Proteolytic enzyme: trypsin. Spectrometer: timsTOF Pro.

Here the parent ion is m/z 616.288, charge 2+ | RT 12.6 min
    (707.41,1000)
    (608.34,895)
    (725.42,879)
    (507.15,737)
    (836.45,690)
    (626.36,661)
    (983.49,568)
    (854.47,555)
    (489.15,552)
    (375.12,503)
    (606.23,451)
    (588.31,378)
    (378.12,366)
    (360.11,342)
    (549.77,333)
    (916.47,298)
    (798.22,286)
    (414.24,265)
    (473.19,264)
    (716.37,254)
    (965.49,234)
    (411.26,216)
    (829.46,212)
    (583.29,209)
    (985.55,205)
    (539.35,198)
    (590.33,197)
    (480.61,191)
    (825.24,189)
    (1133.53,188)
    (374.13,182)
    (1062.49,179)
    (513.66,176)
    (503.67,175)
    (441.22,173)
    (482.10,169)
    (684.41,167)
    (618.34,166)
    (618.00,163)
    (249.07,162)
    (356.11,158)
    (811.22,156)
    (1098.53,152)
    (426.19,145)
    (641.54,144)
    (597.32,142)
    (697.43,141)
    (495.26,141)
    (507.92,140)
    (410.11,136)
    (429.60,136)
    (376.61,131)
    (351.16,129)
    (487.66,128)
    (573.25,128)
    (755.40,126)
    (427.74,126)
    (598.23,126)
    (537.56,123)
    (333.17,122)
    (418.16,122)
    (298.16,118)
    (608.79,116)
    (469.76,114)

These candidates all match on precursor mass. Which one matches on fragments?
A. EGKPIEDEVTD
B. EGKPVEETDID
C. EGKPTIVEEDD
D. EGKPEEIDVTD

Candidate C: EGKPTIVEEDD. How many b and y ions match? 2 for A, 2 for B, 11 for C and 2 for D.

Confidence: 0.99
Ion assignments: 249.07 (y2), 378.12 (y3), 507.15 (y4), 606.23 (y5), 626.36 (b6), 725.42 (b7), 854.47 (b8), 427.74 (b8(2+)), 983.49 (b9), 1098.53 (b10), 549.77 (b10(2+)), 360.11 (y3-18), 489.15 (y4-18), 495.26 (b5-18), 608.34 (b6-18), 707.41 (b7-18), 836.45 (b8-18), 965.49 (b9-18), 697.43 (a7), 411.26 (internal PTIV), 473.19 (internal VEED)